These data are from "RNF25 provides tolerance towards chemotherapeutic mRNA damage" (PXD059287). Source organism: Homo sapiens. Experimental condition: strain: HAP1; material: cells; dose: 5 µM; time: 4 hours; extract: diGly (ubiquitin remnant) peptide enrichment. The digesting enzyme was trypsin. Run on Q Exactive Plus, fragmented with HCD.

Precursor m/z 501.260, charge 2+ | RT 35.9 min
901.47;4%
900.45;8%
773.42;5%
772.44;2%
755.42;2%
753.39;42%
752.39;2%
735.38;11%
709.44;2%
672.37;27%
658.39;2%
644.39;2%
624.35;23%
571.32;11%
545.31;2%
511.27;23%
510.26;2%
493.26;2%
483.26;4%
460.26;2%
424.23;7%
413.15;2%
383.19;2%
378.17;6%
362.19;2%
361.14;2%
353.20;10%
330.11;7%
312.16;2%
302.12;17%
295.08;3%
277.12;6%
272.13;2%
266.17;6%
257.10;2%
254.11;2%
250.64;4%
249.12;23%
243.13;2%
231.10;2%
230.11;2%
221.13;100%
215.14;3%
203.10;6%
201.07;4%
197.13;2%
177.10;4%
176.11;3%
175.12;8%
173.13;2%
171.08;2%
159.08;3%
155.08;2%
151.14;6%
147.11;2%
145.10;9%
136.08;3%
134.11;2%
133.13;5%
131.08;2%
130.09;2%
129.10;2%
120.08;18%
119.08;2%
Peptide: TFEISASDK[Label:2H(4)] (confidence 99%)
Modifications: a SILAC label on K9 | Backbone bonds with an ion: 7 of 8 | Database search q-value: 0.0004 | Species: Homo sapiens | Stretches of unproven order: T1-F2
Assignments:
- a2, 221.13
- y7, 753.39
- y5, 511.27
- b2, 249.12
- y6, 624.35
- imm. F, 120.08
- y7-18, 735.38
- y3, 353.20
- y4, 424.23
- internal-FE, 277.12
- y2, 266.17
- b3, 378.17
- y1, 151.14
- y1-18, 133.13
- internal-SA, 159.08
- internal-EI-28, 215.14
- internal-SA-28, 131.08
- y5-18, 493.26
- internal-SASD, 361.14
- y1-17, 134.11
- internal-EI, 243.13